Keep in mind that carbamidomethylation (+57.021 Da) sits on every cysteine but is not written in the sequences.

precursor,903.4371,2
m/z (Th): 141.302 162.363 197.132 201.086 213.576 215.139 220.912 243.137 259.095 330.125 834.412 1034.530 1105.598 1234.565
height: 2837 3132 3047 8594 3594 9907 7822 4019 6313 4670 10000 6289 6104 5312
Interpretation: EIAEEEASLGSEEATLK (low, 60%); alternatively anything else (low, 40%)
Precursor neutral mass: 1804.860 Da
Annotation:
215.139	a_2
243.137	b_2
834.412	y_8
1034.530	y_10

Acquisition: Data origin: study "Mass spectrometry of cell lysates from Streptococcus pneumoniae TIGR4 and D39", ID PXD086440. Species listed for the study: Streptococcus pneumoniae TIGR4 and Streptococcus pneumoniae D39. Experimental condition: strain: TIGR4; genotype: wild type; material: cell lysate; extract: size-exclusion fractions 4-5, >10 kDa, SDS-PAGE band. The enzyme used for digestion was trypsin. Mass spectrometer: Q Exactive HF.